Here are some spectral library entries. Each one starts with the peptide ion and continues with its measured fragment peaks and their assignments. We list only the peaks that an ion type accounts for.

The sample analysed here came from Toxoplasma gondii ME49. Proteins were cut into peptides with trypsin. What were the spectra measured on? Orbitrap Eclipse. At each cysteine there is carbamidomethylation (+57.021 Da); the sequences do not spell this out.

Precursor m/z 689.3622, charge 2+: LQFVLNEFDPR
[272.172, 100] y2
[1136.579, 56] y9
[242.150, 37] b2
[890.438, 30] y7
[989.503, 18] y8
[389.218, 15] b3
[777.362, 14] y6
[120.081, 11] Imm-F
[225.124, 9] b2-NH3
[175.119, 7] y1
[214.154, 4] a2
[213.087, 4] internal DP
[101.071, 3] Imm-Q
Confidence: 0.99

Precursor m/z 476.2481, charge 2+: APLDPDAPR
[555.289, 100] y5
[343.209, 31] y3
[670.315, 29] y6
[326.172, 24] internal PLD
[783.398, 24] y7
[141.102, 21] a2
[169.097, 19] b2
[183.149, 18] internal PL-CO
[440.730, 18] y8^2
[86.096, 17] Imm-L/I
[397.208, 10] b4
[211.144, 7] internal PL
[175.119, 5] y1
[255.145, 5] y2-NH3
[278.148, 4] y5^2
[458.235, 4] y4
[880.447, 3] y8
[272.171, 3] y2
[538.256, 3] y5-NH3
[282.179, 2] b3
[254.187, 2] a3
[264.168, 2] b3-H2O
[213.087, 2] internal DP
[284.123, 1] internal PDA
[609.292, 1] b6
Confidence: 0.99

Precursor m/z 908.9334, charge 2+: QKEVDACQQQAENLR
[1332.598, 100] y11
[1217.570, 90] y10
[899.930, 75] prec-H2O^2
[1560.706, 69] y13
[1431.664, 59] y12
[1146.535, 57] y9
[239.151, 39] b2-H2O
[240.135, 35] b2-NH3
[986.503, 31] y8
[858.444, 27] y7
[602.327, 24] y5
[730.386, 23] y6
[386.204, 22] b3
[369.178, 20] b3-NH3
[402.247, 18] y3
[175.119, 15] y1
[531.290, 14] y4
[582.290, 12] b5-H2O
[468.246, 12] b4-NH3
[844.906, 11] y14^2
[583.275, 11] b5-NH3
[1315.574, 10] y11-NH3
[969.476, 9] y8-NH3
[368.194, 9] b3-H2O
[1542.697, 9] y13-H2O
[1200.546, 8] y10-NH3
[841.415, 7] y7-NH3
[1129.502, 7] y9-NH3
[467.263, 7] b4-H2O
[653.327, 6] b6-H2O
[288.204, 6] y2
[1543.678, 6] y13-NH3
[286.140, 5] internal VDA
[257.161, 5] b2
[654.312, 5] b6-NH3
[713.360, 4] y6-NH3
[1414.639, 4] y12-NH3
[565.260, 4] y9-NH3^2
[959.423, 4] b8
[941.419, 4] b8-H2O
[485.272, 4] b4
[942.403, 3] b8-NH3
[712.373, 3] y6-H2O
[1314.596, 3] y11-H2O
[968.486, 3] y8-H2O
[840.435, 3] y7-H2O
[1070.468, 3] b9-NH3
[814.341, 3] b7-NH3
[1069.473, 3] b9-H2O
Confidence: 0.99

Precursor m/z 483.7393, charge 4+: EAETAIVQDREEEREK
[659.325, 100] y10^2
[609.791, 50] y9^2
[715.866, 38] y11^2
[751.381, 20] y12^2
[545.751, 14] y8^2
[173.092, 13] a2
[129.102, 12] y1-H2O
[601.278, 12] y9-NH3^2
[183.076, 10] b2-H2O
[561.303, 8] y4
[600.788, 7] y9-H2O^2
[147.113, 7] y1
[819.399, 7] y6
[488.254, 7] y7^2
Confidence: 0.99